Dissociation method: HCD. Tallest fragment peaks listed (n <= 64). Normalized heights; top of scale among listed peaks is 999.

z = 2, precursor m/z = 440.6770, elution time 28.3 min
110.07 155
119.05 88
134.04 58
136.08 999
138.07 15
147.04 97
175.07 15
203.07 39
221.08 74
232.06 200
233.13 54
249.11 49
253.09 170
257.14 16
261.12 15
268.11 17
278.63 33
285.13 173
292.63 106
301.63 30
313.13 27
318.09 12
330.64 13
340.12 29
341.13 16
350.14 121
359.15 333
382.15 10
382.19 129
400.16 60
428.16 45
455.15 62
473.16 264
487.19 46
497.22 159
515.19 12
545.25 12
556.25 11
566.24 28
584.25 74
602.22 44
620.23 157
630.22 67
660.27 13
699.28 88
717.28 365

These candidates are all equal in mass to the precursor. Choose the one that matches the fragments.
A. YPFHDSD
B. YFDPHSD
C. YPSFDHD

Best fit: A

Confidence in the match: 0.99
Ion assignments:
ion	m/z
imm(H)	110.07
y1	134.04
imm(Y)	136.08
y2-H2O	203.07
y2	221.08
a2	233.13
internal HD	253.09
internal FH-CO	257.14
b2	261.12
internal FH	285.13
y3-H2O	318.09
b5++	330.64
internal HDS	340.12
y6-H2O++	350.14
y6++	359.15
internal PFH	382.19
internal FHD	400.16
y4-H2O	455.15
y4	473.16
internal FHDS	487.19
internal PFHD	497.22
b4	545.25
internal PFHDS	584.25
y5-H2O	602.22
y5	620.23
b5	660.27
y6-H2O	699.28
y6	717.28